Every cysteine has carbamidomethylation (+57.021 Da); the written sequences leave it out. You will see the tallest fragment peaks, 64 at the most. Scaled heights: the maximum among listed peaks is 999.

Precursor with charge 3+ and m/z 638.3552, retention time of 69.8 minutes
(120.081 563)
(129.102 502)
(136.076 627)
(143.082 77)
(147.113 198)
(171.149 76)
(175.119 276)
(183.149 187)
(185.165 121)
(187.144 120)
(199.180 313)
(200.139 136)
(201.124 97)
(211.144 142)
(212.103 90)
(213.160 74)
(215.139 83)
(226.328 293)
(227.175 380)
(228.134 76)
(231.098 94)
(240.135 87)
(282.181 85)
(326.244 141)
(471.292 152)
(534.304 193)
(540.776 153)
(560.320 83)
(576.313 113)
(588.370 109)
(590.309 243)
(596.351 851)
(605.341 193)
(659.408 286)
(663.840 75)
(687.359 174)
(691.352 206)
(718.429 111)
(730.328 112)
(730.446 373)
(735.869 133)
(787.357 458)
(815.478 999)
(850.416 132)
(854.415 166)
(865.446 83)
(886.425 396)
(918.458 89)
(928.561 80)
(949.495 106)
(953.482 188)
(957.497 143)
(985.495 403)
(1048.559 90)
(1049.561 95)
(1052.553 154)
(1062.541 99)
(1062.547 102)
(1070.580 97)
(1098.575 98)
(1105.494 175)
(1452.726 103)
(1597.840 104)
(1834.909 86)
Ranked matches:
1) VRGEETDVVLPLAPYVR [very high]
Molecular formula: C86H141N23O26
Precursor error: +1.0 ppm
Backbone bonds with an ion: 8 of 16
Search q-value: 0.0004
Measured neutral mass: 1912.044 Da
Order taken from the database: V1-D7, P14-V16
Annotation: 175.119 is y1, 534.304 is y4, 605.341 is y5, 718.429 is y6, 815.478 is y7, 928.561 is y8, 787.357 is b7, 886.425 is b8, 985.495 is b9, 1098.575 is b10, 120.081 is b2-17^2, 957.497 is a9, 1070.580 is a10, 282.181 is internal-PLA, 136.076 is imm. Y

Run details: Sample organism: Rattus norvegicus. Conditions of this sample: strain: Brown Norway; material: visual cortex. The protease used was trypsin. Acquisition was done on Orbitrap Exploris 480.